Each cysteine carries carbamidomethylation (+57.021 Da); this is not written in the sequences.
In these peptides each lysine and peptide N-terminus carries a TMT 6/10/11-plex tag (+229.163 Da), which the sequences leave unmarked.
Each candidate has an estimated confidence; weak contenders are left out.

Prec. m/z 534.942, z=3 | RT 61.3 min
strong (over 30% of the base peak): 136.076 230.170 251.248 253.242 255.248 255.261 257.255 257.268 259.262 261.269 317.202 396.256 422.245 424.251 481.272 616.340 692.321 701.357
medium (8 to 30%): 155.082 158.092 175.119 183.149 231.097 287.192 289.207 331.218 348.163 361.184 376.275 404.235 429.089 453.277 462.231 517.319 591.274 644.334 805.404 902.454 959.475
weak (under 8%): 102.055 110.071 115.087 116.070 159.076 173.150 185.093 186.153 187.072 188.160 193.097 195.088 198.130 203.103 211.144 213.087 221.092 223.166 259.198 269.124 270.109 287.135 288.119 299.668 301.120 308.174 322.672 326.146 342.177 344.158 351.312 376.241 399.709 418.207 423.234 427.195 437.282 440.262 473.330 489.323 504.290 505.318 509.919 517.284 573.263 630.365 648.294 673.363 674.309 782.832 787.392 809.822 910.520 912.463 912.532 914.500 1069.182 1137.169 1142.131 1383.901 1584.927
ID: GHGYGPLTETGER
Conf.: 0.99
Other contenders: nothing close
Mods: only the fixed ones; Molecular formula: C66[13C]4H108N19[15N]O23; Matched intensity: 56%; Cleavages seen: 11 of 12; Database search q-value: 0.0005; Organism: Cyprinodon variegatus
Marked peaks: imm E at 102.06, imm H at 110.07, imm Y at 136.08, GP internal at 155.08, y1-NH3 at 158.09, TG internal at 159.08, y1 at 175.12, PL-CO internal at 183.15, GE internal at 187.07, GY-CO internal at 193.10, HG internal at 195.09, TE-CO internal at 203.10, PL internal at 211.14, TE-H2O internal at 213.09, GY internal at 221.09, whole tag at 230.17, TE internal at 231.10, a1 at 259.20, ETG-H2O internal at 270.11, y2-NH3 at 287.14, b1 at 287.19, ETG internal at 288.12, b4++ at 322.67, b5-H2O++ at 342.18, y3-NH3 at 344.16, y3 at 361.18, a2 at 396.26, b6++ at 399.71, b2 at 424.25, a3 at 453.28, y4 at 462.23, b3 at 481.27, y5-H2O at 573.26, y5 at 591.27, a4 at 616.34, b4 at 644.33, a5 at 673.36, y6-H2O at 674.31, y6 at 692.32, b5 at 701.36, y7-H2O at 787.39, y7 at 805.40, y8 at 902.45, y9 at 959.48

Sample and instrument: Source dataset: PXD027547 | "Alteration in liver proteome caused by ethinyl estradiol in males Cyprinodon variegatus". Material from Cyprinodon variegatus was analysed. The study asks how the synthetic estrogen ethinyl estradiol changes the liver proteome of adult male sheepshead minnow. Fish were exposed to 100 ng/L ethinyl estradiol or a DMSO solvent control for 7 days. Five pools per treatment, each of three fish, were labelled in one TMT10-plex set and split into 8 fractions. Sample conditions: run type: fraction series; material: liver; sex: male; TMT mix: 5 ethinyl estradiol 100 ng/L pools and 5 solvent control (DMSO) pools; time: 7 days exposure. The protease used was trypsin. The instrument was LTQ Orbitrap Elite.